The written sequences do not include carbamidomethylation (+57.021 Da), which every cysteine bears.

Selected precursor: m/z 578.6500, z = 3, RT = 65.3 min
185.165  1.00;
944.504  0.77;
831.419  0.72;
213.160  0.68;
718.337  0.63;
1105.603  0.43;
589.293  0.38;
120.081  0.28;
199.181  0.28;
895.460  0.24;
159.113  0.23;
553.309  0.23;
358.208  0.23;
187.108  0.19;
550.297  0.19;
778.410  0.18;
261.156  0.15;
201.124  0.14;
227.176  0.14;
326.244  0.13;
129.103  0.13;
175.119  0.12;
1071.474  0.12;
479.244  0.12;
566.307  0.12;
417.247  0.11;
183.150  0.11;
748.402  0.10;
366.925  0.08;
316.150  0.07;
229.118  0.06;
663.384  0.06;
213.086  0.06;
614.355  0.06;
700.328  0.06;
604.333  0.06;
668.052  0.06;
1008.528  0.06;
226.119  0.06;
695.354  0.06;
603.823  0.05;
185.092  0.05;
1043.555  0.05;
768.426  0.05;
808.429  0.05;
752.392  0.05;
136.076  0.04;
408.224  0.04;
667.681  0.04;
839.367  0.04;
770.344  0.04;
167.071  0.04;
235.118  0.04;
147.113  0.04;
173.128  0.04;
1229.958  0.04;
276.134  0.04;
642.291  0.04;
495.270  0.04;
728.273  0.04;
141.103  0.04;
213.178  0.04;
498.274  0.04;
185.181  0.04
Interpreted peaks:
147.11 → y1
261.16 → y2
358.21 → y3
495.27 → y4
566.31 → y5
695.35 → y6
808.43 → y7
895.46 → y8
1008.53 → y9
1105.60 → y10
553.31 → y10²⁺
603.82 → y11²⁺
213.16 → b2
129.10 → y1-H2O
752.39 → y14-H2O²⁺
185.17 → a2
316.15 → internal SVE
Assignment: VLSVETPLSIQ[+0.9840]AHPNK
Confidence: 0.90
Calculated monoisotopic mass: 1732.9360 Da
Precursor error: -4.5 ppm
Explained intensity: 36%
Protein match: Mannose-6-phosphate isomerase (MPI, P34949)
Taxon: Homo sapiens
Precursor neutral mass: 1732.928 Da

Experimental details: This one is from Homo sapiens. Conditions of this sample: run type: fraction series; strain: HEK293; material: cells; dose: 25 µg peptide; fraction: 05. Digestion was done with trypsin. Precursors were fragmented using HCD.